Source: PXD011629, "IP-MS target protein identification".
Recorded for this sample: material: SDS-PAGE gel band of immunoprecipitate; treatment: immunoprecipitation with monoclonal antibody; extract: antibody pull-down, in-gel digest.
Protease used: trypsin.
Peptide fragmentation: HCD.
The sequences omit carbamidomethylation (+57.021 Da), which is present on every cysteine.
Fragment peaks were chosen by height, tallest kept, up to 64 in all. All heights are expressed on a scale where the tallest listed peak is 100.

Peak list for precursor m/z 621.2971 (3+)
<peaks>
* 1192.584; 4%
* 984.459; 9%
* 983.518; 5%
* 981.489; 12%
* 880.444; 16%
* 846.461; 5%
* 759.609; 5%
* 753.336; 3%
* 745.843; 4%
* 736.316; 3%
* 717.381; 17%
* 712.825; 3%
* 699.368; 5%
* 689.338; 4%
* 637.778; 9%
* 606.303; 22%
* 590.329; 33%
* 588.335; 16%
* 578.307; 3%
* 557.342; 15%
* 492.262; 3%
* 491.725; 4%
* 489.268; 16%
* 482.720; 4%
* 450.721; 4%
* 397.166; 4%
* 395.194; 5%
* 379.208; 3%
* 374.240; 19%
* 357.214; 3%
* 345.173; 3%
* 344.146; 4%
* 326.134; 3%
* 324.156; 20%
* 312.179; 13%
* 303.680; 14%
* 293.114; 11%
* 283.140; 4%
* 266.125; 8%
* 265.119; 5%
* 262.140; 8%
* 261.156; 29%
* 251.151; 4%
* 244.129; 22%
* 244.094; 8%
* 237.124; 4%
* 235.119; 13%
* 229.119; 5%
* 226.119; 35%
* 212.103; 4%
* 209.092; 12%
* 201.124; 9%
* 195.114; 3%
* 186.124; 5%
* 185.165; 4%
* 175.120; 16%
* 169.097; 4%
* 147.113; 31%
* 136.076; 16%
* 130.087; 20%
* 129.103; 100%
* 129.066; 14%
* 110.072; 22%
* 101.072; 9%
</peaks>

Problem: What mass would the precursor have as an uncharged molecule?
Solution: 1860.869 Da, the result of (m/z minus 1.00728) times 3.

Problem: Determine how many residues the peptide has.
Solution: 16 residues.

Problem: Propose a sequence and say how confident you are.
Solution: AGDKPHM(ox)QTYEVDLNK (99%)

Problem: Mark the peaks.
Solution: 101.072 [a2] | 110.072 [immonium H] | 129.066 [b2] | 129.103 [y1-H2O] | 130.087 [y1-NH3] | 136.076 [immonium Y] | 147.113 [y1] | 201.124 [int EV-CO] | 226.119 [b5-H2O^2] | 229.119 [int EV] | 235.119 [int PH] | 237.124 [int TY-CO] | 244.094 [b3] | 244.129 [y2-NH3] | 261.156 [y2] | 265.119 [int TY] | 293.114 [int YE] | 326.134 [int EVD-H2O] | 344.146 [int EVD] | 357.214 [y3-NH3] | 374.240 [y3] | 482.720 [b9-H2O^2] | 489.268 [y4] | 491.725 [b9^2] | 578.307 [a6] | 588.335 [y5] | 606.303 [b6] | 637.778 [b11^2] | 689.338 [b7-CH4SO] | 699.368 [y6-H2O] | 717.381 [y6] | 736.316 [b7-NH3] | 753.336 [b7] | 880.444 [y7] | 981.489 [y8] | 1192.584 [y10-CH4SO]

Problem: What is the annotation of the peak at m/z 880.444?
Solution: m/z 880.444, ion y7, the last 7 residues (YEVDLNK), charge 1+.

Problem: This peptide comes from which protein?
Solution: Succinate dehydrogenase [ubiquinone] iron-sulfur subunit, mitochondrial (SDHB, P21912, Homo sapiens), residues 52 to 67.

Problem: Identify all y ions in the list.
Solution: y1, y2, y3, y4, y5, y6, y7 and y8.